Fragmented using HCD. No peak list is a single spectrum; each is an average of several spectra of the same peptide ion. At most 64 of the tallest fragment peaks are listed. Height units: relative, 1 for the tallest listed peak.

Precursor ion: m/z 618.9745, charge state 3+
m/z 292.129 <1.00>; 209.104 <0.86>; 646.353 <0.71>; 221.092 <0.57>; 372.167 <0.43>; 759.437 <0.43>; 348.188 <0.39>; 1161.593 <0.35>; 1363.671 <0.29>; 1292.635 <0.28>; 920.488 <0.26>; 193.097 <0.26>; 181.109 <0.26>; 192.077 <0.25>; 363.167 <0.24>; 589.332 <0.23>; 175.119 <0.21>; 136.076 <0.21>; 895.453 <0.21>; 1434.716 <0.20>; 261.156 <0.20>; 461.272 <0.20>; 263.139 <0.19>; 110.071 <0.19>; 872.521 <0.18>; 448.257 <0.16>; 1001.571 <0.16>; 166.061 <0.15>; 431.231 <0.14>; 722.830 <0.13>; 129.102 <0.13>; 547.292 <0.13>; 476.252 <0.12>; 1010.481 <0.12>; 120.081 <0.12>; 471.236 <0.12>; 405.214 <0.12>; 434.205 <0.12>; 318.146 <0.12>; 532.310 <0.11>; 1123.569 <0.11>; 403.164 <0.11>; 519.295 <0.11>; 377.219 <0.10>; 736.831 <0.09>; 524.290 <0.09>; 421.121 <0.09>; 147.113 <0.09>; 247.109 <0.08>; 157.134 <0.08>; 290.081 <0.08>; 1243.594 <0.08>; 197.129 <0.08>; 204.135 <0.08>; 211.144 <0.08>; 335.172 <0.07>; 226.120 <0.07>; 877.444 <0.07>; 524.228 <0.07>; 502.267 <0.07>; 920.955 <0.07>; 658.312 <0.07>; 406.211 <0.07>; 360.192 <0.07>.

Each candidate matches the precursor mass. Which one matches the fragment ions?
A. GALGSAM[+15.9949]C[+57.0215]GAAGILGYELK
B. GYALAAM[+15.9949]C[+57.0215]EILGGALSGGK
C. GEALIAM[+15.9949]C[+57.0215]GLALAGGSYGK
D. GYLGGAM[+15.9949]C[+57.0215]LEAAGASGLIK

Answer: B (GYALAAM[+15.9949]C[+57.0215]EILGGALSGGK).

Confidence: very high
Peak identities:
129.10  y1-H2O+
136.08  immonium Y
147.11  y1+
193.10  a2+
204.14  y2+
221.09  b2+
261.16  y3+
290.08  int. C[+57.0215]E
292.13  b3+
348.19  y4+
377.22  a4+
403.16  int. C[+57.0215]EI
405.21  b4+
406.21  b4+ 13C
448.26  a5+
461.27  y5+
476.25  b5+
519.30  a6+
532.31  y6+
547.29  b6+
589.33  y7+
646.35  y8+
759.44  y9+
872.52  y10+
1001.57  y11+
1161.59  y12+